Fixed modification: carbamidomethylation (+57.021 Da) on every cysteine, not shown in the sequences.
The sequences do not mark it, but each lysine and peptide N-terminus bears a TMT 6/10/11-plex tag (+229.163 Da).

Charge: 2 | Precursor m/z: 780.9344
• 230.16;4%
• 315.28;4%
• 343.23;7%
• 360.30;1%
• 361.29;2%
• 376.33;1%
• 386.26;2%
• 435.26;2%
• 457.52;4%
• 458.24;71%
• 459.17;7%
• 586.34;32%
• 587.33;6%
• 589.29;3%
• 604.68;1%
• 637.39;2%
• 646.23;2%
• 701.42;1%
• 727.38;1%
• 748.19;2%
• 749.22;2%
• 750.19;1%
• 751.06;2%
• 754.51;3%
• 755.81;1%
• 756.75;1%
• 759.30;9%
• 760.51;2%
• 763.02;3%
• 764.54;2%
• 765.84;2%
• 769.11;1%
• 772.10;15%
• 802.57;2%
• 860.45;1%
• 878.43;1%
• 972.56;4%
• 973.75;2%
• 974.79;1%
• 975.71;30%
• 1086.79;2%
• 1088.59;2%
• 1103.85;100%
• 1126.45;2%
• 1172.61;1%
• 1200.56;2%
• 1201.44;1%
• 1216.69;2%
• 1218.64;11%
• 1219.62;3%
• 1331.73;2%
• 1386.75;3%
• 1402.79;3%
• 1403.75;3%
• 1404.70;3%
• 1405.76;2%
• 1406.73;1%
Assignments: 586.34 (y5); 802.57 (y7 +TD); 972.56 (y9 +GI); 1218.64 (y11 +N(+0.98)M); 343.23 (b1 +L); 458.24 (b2 +N(+0.98)); 589.29 (b3 +M); 759.30 (b5 +GI); 860.45 (b6 +T); 1088.59 (b8 +DL); 1386.75 (b11 +QGL); 1200.56 (y11-H2O); 315.28 (a1); 772.10 (precursor-H2O^2+); 459.17 (b2 M+1); 587.33 (y5 M+1); 973.75 (y9 M+1); 1201.44 (y11-H2O M+1); 1219.62 (y11 M+1)
Match: LN(+0.98)MGITDLQGLR, probability 99%
Calculated mass: 1559.8544 Da | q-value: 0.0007 | Neutral mass: 1559.854 Da | Residues the ladder does not order: G4-I5, Q9-L11

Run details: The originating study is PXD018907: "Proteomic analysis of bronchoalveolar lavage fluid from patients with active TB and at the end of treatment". Material from Homo sapiens was analysed. BALF supernatant filtered, concentrated, albumin/IgG depleted, acetone precipitated, FASP trypsin digestion, TMT 10-plex labelling, pooled, C18 StageTip high-pH fractionation (10 fractions); nanoLC C18, Orbitrap Fusion Lumos, positive DDA SPS-MS3. Sample details: material: bronchoalveolar lavage fluid supernatant; mixed groups: active TB pretreatment and end of treatment in one TMT set; extract: albumin and IgG depleted, C18 StageTip fractionated peptides; fraction: fraction 5. Digestion of the proteins employed trypsin. Acquired on Orbitrap Fusion Lumos with CID. Fragment tolerance: 0.5 m/z.